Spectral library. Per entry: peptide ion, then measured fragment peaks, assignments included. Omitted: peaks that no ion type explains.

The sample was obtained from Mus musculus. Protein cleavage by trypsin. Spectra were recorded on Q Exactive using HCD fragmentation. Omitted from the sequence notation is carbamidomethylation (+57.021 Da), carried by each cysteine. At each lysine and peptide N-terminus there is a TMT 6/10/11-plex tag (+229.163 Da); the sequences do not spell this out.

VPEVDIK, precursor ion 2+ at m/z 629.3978
199.108; 3 internal PE-CO | 227.103; 8 internal PE | 230.170; 100 cleaved tag | 301.244; 41 a1 | 326.172; 2 internal PEV
329.239; 36 b1 | 359.249; 1 y1-NH3 | 376.276; 20 y1 | 441.199; 6 internal PEVD | 465.280; 1 y6^2+
489.360; 35 y2 | 554.285; 1 internal PEVDI | 555.333; 3 b3 | 604.387; 8 y3 | 703.456; 6 y4
769.430; 6 b5 | 832.500; 1 y5 | 911.538; 1 y6-H2O | 929.552; 24 y6
Conf.: 0.99